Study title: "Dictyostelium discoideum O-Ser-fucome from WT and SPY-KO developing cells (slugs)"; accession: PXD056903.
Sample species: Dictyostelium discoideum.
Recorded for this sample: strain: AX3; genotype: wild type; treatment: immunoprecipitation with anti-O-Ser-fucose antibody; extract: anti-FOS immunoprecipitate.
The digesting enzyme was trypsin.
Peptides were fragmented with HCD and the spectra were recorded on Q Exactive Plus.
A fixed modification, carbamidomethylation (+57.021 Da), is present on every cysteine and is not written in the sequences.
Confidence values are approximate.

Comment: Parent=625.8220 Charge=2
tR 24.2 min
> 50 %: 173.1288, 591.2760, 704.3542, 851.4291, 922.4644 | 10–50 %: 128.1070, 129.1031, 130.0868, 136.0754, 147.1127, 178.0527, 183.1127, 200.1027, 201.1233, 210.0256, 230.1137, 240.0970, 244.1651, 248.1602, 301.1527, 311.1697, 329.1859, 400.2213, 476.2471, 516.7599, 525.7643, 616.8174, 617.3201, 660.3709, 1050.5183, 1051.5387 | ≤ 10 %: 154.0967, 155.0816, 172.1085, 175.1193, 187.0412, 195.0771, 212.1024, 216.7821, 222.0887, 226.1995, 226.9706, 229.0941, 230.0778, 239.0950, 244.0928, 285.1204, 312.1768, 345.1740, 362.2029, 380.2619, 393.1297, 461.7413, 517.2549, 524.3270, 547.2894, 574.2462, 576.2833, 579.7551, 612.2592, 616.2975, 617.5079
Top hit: VTQAFLDNNTK (99%)
Chemical formula: C54H87N15O19
Taxon: Dictyostelium discoideum
Observed mass: 1249.629 Da
Stretches of unproven order: none
Peak assignments: y1-H2O (129.1031), y1-NH3 (130.0868), y1 (147.1127), internal QA-CO (172.1085), a2 (173.1288), b2-H2O (183.1127), internal QA (200.1027), b2 (201.1233), internal TQ-H2O (212.1024), internal NN (229.0941), internal DN (230.0778), internal TQ (230.1137), y2 (248.1602), internal TQA (301.1527), b3-H2O (311.1697), b3 (329.1859), y3-NH3 (345.1740), y3 (362.2029), b4 (400.2213), y8^2+ (461.7413), y4 (476.2471), y9-H2O^2+ (516.7599), y9-NH3^2+ (517.2549), y9^2+ (525.7643), b5 (547.2894), y5-NH3 (574.2462), y10^2+ (576.2833), y5 (591.2760), parent-H2O^2+ (616.8174), parent-NH3^2+ (617.3201), b6 (660.3709), y6 (704.3542), y7 (851.4291), y8 (922.4644), y9 (1050.5183)